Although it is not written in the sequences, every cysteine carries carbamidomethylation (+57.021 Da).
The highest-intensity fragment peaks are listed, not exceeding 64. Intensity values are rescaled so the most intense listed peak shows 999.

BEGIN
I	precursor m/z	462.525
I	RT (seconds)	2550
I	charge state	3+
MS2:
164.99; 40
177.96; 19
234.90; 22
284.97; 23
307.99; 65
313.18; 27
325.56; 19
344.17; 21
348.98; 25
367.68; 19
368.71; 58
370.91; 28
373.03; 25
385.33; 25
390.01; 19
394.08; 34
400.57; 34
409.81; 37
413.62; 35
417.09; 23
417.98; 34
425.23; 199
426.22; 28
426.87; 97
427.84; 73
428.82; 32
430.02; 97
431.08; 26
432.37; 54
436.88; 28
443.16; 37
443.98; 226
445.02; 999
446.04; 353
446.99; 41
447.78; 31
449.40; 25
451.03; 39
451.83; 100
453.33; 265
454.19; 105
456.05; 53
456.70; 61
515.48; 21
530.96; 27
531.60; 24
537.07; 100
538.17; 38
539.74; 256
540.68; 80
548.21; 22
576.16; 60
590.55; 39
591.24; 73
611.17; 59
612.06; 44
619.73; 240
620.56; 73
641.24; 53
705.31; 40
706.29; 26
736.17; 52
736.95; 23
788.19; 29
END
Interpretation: FCNDLCEYHK
Est. probability: 99%
Competing matches: -
Calculated monoisotopic mass: 1384.5540 Da; Matched intensity: 23%; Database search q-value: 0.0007; Observed mass: 1384.553 Da
Matched peaks: {"307.99": "b2", "394.08": "a3", "425.23": "y6 2+", "430.02": "y3-NH3", "431.08": "y3-NH3 isotope", "537.07": "b4", "538.17": "b4 isotope", "539.74": "y8 2+", "576.16": "y4", "619.73": "y9 2+", "736.17": "y5"}

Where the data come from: Origin (species): Pieris rapae rapae. Sperm from ejaculatory duct separated by panning in PBS with protease inhibitor, pelleted; tryptic peptides on 50 cm PepMap C18, 240 min gradient, Orbitrap Fusion Lumos DDA positive mode, CID MS2; label-free quantification in Proteome Discoverer 2.4. Protein digestion was performed with trypsin. Instrument: Orbitrap Fusion Lumos; fragmentation: CID. Expect fragment mass errors of up to 0.5 m/z.